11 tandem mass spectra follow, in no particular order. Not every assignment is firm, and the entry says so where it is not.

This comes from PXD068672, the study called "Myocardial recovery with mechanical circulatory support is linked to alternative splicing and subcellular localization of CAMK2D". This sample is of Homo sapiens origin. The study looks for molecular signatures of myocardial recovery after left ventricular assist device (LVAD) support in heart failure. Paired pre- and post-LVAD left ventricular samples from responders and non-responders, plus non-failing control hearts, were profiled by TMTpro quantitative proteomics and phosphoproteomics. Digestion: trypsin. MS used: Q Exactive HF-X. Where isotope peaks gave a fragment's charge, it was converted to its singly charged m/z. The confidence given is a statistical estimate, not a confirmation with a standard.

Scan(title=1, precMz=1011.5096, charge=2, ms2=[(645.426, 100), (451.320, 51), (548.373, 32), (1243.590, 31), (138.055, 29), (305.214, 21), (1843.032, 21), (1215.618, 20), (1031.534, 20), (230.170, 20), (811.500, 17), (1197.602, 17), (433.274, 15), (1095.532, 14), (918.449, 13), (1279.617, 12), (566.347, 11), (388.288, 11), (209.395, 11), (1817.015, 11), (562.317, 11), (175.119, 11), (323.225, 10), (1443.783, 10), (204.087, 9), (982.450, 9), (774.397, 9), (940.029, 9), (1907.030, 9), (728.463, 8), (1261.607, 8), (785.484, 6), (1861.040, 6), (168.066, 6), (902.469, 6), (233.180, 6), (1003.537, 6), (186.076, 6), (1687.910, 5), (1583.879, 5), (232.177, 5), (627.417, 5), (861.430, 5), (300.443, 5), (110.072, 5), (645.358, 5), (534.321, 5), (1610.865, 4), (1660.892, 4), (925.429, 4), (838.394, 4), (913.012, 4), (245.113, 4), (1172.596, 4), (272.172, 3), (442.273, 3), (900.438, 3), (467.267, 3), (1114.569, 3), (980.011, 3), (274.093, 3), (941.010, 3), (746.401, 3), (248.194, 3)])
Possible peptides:
- [TMTpro]-QEM[Oxidation]ESGITT[Phospho]PPK[TMTpro]	98%
Mass error: +0.4 ppm
Order not fixed by the main ion series: M3-E4, T8-T9
Marked peaks: 645.426 -> y3, 451.320 -> y1, 548.373 -> y2, 305.214 -> tag ion, 1031.534 -> b7-CH4SO, 433.274 -> b1, 1095.532 -> b7, 918.449 -> b6-CH4SO, 1279.617 -> b9-H3PO4, 562.317 -> b2, 982.450 -> b6, 774.397 -> b4-CH4SO, 728.463 -> y4-H3PO4, 627.417 -> y3-H2O, 861.430 -> b5-CH4SO, 645.358 -> b3-CH4SO, 534.321 -> a2, 925.429 -> b5, 838.394 -> b4

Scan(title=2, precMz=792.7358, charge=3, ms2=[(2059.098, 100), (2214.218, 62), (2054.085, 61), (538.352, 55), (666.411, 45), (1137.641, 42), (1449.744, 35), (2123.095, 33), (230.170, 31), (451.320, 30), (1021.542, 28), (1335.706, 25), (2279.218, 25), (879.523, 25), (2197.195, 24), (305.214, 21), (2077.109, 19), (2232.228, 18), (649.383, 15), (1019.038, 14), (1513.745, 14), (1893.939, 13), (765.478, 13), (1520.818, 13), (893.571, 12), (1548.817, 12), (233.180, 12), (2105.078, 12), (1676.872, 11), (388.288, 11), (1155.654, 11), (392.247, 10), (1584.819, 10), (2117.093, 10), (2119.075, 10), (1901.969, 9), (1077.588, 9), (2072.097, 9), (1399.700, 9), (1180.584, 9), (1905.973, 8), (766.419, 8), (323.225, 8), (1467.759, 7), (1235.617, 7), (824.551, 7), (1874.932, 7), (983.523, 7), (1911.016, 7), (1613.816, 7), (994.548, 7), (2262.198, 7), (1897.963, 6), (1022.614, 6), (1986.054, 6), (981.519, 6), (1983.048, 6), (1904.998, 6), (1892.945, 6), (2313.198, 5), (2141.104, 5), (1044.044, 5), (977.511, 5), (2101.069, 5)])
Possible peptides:
- [TMTpro]-SK[TMTpro]S[Phospho]EDM[Oxidation]DNVQSK[TMTpro]	99%
Mass error: -0.2 ppm
Order not fixed by the main ion series: S3-D5
Marked peaks: 538.352 -> y2, 666.411 -> y3, 1137.641 -> b5-H3PO4, 451.320 -> y1, 879.523 -> y5, 305.214 -> tag ion, 649.383 -> y3-NH3, 1513.745 -> b8-H3PO4, 765.478 -> y4, 893.571 -> b3-H3PO4, 392.247 -> b1, 1077.588 -> y7-CH4SO, 1399.700 -> b7-H3PO4, 1235.617 -> b5, 824.551 -> b2, 994.548 -> y6, 1022.614 -> b4-H3PO4

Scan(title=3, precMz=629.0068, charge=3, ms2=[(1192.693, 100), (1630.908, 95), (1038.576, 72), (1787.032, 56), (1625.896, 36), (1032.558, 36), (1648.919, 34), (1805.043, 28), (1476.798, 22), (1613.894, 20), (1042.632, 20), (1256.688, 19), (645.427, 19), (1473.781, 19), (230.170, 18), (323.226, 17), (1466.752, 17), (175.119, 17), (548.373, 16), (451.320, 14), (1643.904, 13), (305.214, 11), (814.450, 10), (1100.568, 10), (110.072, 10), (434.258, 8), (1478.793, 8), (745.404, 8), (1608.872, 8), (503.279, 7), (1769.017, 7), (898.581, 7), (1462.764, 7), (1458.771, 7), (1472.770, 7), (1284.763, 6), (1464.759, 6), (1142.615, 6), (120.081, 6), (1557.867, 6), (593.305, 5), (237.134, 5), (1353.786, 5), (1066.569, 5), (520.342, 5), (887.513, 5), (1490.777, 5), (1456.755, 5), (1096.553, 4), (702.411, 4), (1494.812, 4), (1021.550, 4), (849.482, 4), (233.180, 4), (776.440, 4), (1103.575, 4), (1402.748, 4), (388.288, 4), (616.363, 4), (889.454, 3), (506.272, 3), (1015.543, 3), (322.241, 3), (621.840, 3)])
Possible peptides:
- [TMTpro]-ES[Phospho]LEGSPRPPK[TMTpro]	90%
Mass error: -0.9 ppm
Order not fixed by the main ion series: L3-E4, G5-S6, P7-R8
Marked peaks: 1042.632 -> y7, 645.427 -> y3, 548.373 -> y2, 451.320 -> y1, 305.214 -> tag ion, 434.258 -> b1, 745.404 -> b4-H3PO4, 503.279 -> b2-H3PO4, 898.581 -> y5, 1284.763 -> y9, 1142.615 -> b8-H3PO4, 1353.786 -> y10-H3PO4, 616.363 -> b3-H3PO4, 889.454 -> b6-H3PO4

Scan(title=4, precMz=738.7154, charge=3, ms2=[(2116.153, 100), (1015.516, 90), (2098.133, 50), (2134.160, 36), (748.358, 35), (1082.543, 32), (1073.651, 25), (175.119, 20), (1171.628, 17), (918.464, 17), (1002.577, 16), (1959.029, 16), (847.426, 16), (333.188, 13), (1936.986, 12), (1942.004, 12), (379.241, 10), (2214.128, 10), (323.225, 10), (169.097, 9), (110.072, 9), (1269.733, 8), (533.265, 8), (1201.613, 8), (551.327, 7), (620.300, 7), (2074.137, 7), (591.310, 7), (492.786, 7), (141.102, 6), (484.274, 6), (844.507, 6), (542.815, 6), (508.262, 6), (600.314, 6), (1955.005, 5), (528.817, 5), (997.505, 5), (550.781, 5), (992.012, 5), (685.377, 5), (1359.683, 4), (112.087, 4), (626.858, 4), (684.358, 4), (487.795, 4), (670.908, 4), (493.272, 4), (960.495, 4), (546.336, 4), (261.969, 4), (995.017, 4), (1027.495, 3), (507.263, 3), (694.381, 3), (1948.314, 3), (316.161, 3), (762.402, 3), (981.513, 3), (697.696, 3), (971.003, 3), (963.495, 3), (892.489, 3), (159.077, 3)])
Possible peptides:
- [TMTpro]-RRAS[Phospho]SASVPAVGASAEGTR	98%
Mass error: +0.2 ppm
Order not fixed by the main ion series: R1-S4, S5-A6, A15-E16, G17-T18
Marked peaks: 1015.516 -> y11, 748.358 -> y8, 1082.543 -> b7-H2O, 175.119 -> y1, 918.464 -> y10, 1002.577 -> b7-H3PO4, 847.426 -> y9, 333.188 -> y3, 379.241 -> b4-H3PO4²⁺, 2214.128 -> prec, 169.097 -> internal PA, 1269.733 -> b10-H3PO4, 533.265 -> y5, 1201.613 -> y13, 551.327 -> b8-H3PO4²⁺, 620.300 -> y6, 591.310 -> b8-H2O²⁺, 141.102 -> internal PA-CO, 844.507 -> b5-H3PO4, 508.262 -> y11²⁺, 600.314 -> b8²⁺, 997.505 -> y11-H2O, 550.781 -> b7²⁺, 1359.683 -> y15, 112.087 -> imm. R-NH3, 684.358 -> b10²⁺, 507.263 -> b6²⁺, 316.161 -> y3-NH3, 762.402 -> b12²⁺, 892.489 -> b16-H3PO4²⁺, 159.077 -> internal SA

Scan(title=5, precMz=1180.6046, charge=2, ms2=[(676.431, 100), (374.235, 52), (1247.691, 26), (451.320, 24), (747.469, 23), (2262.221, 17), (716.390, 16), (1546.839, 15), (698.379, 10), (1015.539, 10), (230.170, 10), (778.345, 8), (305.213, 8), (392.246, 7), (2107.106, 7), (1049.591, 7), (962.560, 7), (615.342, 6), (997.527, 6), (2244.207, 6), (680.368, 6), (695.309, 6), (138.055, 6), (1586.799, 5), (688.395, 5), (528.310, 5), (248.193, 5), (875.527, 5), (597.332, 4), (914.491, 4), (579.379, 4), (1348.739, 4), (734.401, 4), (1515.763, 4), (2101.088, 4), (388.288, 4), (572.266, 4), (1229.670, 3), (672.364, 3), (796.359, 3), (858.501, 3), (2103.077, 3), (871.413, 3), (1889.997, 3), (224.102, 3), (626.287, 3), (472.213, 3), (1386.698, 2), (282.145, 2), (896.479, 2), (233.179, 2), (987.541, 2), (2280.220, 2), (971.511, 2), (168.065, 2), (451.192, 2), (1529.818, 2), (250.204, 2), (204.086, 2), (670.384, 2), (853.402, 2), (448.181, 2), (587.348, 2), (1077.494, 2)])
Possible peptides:
- [TMTpro]-S[Phospho]PGSTPTTPTSSQAPQK[TMTpro]	99%
Mass error: +1.2 ppm
Order not fixed by the main ion series: S4-T5, P6-T7, P9-T10
Marked peaks: 676.431 -> y3, 1247.691 -> y9, 451.320 -> y1, 747.469 -> y4, 716.390 -> b5-H3PO4, 1546.839 -> y12, 1015.539 -> b8-H3PO4, 305.213 -> tag ion, 1049.591 -> y7, 962.560 -> y6, 615.342 -> b4-H3PO4, 695.309 -> b4-H2O, 1586.799 -> b14-H3PO4, 528.310 -> b3-H3PO4, 875.527 -> y5, 914.491 -> b7-H3PO4, 579.379 -> y2, 1348.739 -> y10, 1515.763 -> b13-H3PO4, 572.266 -> internal PTSSQA, 796.359 -> b5-H2O, 858.501 -> y5-NH3, 626.287 -> b3, 472.213 -> b1, 896.479 -> y15²⁺, 1529.818 -> y12-NH3

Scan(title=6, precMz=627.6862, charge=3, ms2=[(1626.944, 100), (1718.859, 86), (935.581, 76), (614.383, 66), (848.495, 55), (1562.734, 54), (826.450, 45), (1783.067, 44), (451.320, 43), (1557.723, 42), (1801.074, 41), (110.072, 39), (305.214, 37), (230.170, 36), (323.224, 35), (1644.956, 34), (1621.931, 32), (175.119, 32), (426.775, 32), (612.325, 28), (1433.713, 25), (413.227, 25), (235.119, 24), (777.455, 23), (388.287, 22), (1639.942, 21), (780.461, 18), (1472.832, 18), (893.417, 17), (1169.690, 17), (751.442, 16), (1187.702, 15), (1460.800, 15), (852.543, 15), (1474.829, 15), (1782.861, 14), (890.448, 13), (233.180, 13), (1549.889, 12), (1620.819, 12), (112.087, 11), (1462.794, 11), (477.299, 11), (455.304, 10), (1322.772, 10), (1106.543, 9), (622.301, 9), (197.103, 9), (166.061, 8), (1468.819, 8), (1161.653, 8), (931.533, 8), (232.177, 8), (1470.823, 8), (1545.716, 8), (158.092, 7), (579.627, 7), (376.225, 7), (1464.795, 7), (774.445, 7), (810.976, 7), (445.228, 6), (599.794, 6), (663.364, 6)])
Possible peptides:
- [TMTpro]-K[TMTpro]DT[Phospho]PHYK[TMTpro]	99%
Mass error: -0.6 ppm
Order not fixed by the main ion series: K1-D2
Marked peaks: 935.581 -> b3-H3PO4, 614.383 -> y2, 848.495 -> y4, 451.320 -> y1, 110.072 -> imm. H, 305.214 -> tag ion, 426.775 -> b2²⁺, 1169.690 -> b5-H3PO4, 751.442 -> y3, 852.543 -> b2, 931.533 -> y5-H3PO4, 376.225 -> y3²⁺

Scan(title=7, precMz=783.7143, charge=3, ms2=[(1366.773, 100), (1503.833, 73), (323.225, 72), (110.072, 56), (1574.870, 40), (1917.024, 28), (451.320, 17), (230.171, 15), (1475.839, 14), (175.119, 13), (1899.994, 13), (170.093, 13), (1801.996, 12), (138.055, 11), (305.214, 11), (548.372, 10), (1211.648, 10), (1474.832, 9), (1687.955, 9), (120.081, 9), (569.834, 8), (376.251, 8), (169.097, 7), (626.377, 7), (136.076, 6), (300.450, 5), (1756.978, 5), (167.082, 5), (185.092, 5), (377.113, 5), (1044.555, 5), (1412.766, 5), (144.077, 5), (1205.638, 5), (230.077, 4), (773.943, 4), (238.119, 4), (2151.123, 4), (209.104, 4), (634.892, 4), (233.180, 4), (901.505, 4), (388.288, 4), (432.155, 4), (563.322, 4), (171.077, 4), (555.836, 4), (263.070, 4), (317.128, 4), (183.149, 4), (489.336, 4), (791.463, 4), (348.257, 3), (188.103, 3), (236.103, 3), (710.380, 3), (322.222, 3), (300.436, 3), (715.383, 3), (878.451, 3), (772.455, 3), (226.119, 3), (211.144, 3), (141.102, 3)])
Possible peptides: unidentified

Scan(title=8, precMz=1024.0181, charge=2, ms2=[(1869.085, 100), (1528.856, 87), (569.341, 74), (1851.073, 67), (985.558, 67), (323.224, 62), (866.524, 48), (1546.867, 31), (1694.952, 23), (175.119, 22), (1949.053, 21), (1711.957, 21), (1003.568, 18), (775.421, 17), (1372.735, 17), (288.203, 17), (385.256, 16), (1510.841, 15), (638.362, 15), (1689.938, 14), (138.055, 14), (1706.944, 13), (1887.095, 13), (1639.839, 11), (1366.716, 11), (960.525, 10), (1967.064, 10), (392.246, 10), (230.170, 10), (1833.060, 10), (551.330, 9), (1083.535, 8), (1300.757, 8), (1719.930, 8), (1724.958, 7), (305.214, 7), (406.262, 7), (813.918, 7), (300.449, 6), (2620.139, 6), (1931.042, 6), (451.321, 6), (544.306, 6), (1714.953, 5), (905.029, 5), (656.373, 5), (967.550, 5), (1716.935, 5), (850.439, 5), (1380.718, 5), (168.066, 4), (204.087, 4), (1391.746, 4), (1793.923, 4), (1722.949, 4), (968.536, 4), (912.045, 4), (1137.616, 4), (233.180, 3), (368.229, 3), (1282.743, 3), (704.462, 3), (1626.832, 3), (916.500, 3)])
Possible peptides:
- [TMTpro]-SPY[Phospho]K[TMTpro]FS[Phospho]PSPLR	65%
- [TMTpro]-SPY[Phospho]K[TMTpro]FPSS[Phospho]PLR	5%
- none of these	30%
Marked peaks, assuming the first: 569.341 -> y5, 175.119 -> y1, 288.203 -> y2, 385.256 -> y3, 638.362 -> y6-H3PO4, 392.246 -> b1, 551.330 -> y5-H2O, 305.214 -> tag ion, 1380.718 -> b6-H3PO4, 368.229 -> y3-NH3

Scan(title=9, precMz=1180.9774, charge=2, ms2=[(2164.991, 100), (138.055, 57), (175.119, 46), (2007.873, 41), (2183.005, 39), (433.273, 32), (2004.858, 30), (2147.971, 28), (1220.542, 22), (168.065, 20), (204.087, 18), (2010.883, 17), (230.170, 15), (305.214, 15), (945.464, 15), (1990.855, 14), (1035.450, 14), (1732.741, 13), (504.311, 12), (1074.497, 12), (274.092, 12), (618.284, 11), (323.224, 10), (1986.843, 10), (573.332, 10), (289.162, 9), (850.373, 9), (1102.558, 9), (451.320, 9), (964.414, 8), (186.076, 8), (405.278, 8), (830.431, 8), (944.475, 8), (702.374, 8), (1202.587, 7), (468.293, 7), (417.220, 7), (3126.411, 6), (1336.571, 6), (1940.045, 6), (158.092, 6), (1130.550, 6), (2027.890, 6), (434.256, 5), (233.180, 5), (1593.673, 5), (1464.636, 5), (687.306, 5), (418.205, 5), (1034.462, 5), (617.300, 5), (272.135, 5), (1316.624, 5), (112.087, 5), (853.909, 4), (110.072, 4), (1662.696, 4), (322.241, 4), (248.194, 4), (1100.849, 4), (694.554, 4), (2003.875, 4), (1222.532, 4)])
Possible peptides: unknown

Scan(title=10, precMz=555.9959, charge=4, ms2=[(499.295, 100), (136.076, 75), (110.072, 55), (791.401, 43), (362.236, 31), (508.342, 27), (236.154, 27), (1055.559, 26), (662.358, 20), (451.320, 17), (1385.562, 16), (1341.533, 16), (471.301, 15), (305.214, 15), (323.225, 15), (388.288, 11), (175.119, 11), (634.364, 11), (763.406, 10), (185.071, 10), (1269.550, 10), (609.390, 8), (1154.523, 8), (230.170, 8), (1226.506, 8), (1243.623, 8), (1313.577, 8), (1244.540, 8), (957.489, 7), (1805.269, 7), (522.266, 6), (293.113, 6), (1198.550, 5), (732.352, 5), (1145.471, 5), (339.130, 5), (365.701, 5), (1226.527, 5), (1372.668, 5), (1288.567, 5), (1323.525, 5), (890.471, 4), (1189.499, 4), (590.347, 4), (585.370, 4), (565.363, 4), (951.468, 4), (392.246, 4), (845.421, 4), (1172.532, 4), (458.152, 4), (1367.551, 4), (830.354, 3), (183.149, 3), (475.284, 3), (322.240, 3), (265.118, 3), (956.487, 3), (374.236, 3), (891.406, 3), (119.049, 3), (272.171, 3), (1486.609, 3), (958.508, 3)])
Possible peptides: unassigned

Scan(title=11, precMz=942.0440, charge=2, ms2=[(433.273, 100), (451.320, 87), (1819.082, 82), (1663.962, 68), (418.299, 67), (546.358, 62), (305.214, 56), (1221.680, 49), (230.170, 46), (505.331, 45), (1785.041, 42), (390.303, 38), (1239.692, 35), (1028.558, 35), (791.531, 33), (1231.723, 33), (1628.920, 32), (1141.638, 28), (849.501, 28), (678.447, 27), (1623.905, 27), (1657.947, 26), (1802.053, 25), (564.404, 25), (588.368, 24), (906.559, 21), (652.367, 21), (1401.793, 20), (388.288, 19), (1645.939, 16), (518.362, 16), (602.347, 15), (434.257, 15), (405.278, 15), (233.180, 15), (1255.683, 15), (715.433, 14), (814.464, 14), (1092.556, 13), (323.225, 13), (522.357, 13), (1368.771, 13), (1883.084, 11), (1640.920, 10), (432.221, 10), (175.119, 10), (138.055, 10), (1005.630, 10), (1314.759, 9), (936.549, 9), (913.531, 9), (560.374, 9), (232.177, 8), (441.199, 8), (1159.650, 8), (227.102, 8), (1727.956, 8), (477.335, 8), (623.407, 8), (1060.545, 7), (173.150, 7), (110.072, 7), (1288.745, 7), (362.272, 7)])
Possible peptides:
- [TMTpro]-ISM[Oxidation]PEVDLNLK[TMTpro]	98%
Mass error: +0.2 ppm
Order not fixed by the main ion series: P4-E5
Marked peaks: 451.320 -> y1, 418.299 -> b1, 305.214 -> tag ion, 505.331 -> b2, 390.303 -> a1, 1028.558 -> b7-CH4SO, 791.531 -> y4, 1231.723 -> y8, 1141.638 -> b8-CH4SO, 678.447 -> y3, 564.404 -> y2, 588.368 -> b3-CH4SO, 906.559 -> y5, 652.367 -> b3, 1401.793 -> y10-CH4SO, 1255.683 -> b9-CH4SO, 814.464 -> b5-CH4SO, 1092.556 -> b7, 1368.771 -> b10-CH4SO, 1883.084 -> prec, 1005.630 -> y6, 1314.759 -> y9-CH4SO, 913.531 -> b6-CH4SO, 441.199 -> internal PEVD, 477.335 -> a2